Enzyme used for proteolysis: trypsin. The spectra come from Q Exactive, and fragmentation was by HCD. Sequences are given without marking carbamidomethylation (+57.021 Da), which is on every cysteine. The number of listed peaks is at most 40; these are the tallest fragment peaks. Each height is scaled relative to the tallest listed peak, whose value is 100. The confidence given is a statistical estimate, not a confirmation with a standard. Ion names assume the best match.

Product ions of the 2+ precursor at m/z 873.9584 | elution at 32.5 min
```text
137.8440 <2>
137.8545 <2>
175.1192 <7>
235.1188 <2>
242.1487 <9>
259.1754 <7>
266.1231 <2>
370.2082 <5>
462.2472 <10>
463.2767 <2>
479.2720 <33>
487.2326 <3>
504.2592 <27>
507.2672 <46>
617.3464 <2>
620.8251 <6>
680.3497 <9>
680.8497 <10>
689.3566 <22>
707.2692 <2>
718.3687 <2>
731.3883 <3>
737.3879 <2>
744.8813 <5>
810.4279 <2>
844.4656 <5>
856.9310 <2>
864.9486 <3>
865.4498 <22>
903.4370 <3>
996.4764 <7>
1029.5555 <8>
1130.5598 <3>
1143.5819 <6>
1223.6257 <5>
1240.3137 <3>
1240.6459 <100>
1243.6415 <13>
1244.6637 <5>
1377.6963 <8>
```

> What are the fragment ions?
ion	m/z
y1 +R	175.1192
y4 +PTM	504.2592
y5 +I	617.3464
y6 +N	731.3883
y7 +L	844.4656
y9 +GQ	1029.5555
y10 +N	1143.5819
y11 +P	1240.6459
y11(2+)	620.8251
y12 +H	1377.6963
y12(2+)	689.3566
b3 +AGL	242.1487
b4 +Q	370.2082
b5 +H	507.2672
b7 +PN	718.3687
b9 +GQ	903.4370
b11 +LN	1130.5598
b12 +I	1243.6415
y4-NH3	487.2326
y11-NH3	1223.6257
y12-H2O(2+)	680.3497
y12-NH3(2+)	680.8497
y13-NH3(2+)	744.8813
a5	479.2720
parent-H2O(2+)	864.9486
parent-NH3(2+)	865.4498
internal-HP	235.1188
internal-QH	266.1231

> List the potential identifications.
AGLQHPNGQLNIPTMR - very strong, 99%

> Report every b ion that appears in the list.
b3, b4, b5, b7, b9, b11 and b12.

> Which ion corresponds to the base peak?
The ion y11 gives the peak at m/z 1240.6459; it corresponds to the last 11 residues (PNGQLNIPTMR), charge 1+.

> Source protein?
Uncharacterized protein (PSYICH_LOCUS75, A0A9P0G6J4), residues 69 to 84.